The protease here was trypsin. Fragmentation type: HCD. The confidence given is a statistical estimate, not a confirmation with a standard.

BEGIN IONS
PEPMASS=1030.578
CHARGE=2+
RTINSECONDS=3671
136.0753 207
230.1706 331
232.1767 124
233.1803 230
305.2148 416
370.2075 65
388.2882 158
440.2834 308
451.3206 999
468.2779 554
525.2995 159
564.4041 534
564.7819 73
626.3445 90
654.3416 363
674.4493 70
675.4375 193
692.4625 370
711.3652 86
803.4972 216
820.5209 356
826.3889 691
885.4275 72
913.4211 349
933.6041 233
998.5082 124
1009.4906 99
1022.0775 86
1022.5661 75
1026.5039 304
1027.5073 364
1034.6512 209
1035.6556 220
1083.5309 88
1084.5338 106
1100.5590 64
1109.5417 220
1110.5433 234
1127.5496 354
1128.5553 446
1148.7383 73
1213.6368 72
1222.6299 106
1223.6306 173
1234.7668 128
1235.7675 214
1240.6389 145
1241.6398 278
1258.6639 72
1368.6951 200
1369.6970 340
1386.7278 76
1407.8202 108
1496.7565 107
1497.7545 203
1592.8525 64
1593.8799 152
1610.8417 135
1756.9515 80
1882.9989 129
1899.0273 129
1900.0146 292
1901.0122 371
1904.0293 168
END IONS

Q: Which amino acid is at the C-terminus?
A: It is lysine (K).

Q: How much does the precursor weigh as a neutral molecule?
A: Take the m/z, subtract 1.00728, multiply what remains by 2, and you get 2059.141 Da.

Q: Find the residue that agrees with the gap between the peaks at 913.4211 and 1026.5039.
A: Gap 113.0828: leucine or isoleucine (L/I), residue mass 113.0841.

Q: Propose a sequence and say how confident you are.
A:
  [TMTpro]-YGEGDSLTLQQLK[TMTpro]	99%

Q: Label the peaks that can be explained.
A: 136.0753 = Y immonium; 305.2148 = cleaved tag; 370.2075 = internal LQQ; 440.2834 = a1; 451.3206 = y1; 468.2779 = b1; 525.2995 = b2; 564.4041 = y2; 626.3445 = a3; 654.3416 = b3; 674.4493 = y3-H2O; 675.4375 = y3-NH3; 692.4625 = y3; 711.3652 = b4; 803.4972 = y4-NH3; 820.5209 = y4; 826.3889 = b5; 885.4275 = a6; 913.4211 = b6; 933.6041 = y5; 998.5082 = a7; 1026.5039 = b7; 1027.5073 = b7 M+1; 1034.6512 = y6; 1035.6556 = y6 M+1; 1109.5417 = b8-H2O; 1110.5433 = b8-H2O M+1; 1127.5496 = b8; 1128.5553 = b8 M+1; 1222.6299 = b9-H2O; 1234.7668 = y8; 1240.6389 = b9; 1368.6951 = b10; 1496.7565 = b11